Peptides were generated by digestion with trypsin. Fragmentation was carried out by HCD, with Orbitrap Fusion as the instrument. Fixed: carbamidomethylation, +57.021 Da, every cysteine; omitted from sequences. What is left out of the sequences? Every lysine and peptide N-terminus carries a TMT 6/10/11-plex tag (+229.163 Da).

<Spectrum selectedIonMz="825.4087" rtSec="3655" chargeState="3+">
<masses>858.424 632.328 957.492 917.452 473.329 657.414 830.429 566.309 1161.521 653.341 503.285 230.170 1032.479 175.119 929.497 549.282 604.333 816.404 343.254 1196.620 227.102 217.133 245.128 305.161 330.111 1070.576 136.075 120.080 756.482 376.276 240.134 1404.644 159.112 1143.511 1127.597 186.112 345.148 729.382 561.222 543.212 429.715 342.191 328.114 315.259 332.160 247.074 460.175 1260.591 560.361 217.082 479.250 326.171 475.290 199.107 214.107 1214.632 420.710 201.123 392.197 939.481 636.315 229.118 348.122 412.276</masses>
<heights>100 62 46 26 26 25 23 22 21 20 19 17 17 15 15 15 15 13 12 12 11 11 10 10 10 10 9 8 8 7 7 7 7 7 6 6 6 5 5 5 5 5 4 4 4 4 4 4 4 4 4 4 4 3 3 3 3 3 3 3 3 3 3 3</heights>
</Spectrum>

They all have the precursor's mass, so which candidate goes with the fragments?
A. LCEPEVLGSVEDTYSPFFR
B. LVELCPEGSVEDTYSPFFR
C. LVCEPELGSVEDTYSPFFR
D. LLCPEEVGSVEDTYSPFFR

Option A, LCEPEVLGSVEDTYSPFFR.

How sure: firm
Matched peaks:
b5: 858.42
b3: 632.33
b6: 957.49
y7: 917.45
a5: 830.43
y4: 566.31
y9: 1161.52
y5: 653.34
b2: 503.29
whole tag: 230.17
y8: 1032.48
y1: 175.12
a6: 929.50
y4-NH3: 549.28
a3: 604.33
y6: 816.40
b1: 343.25
b9-H2O: 1196.62
EP internal: 227.10
PF-CO internal: 217.13
PF internal: 245.13
y2-NH3: 305.16
b7: 1070.58
Y immonium: 136.08
F immonium: 120.08
y12: 1404.64
y9-H2O: 1143.51
b8: 1127.60
b4: 729.38
a1: 315.26
SPF internal: 332.16
y10: 1260.59
DT internal: 217.08
PEV internal: 326.17
a2: 475.29
EP-CO internal: 199.11
b9: 1214.63
EV-CO internal: 201.12
PFF internal: 392.20
b6-H2O: 939.48
y5-NH3: 636.32
EV internal: 229.12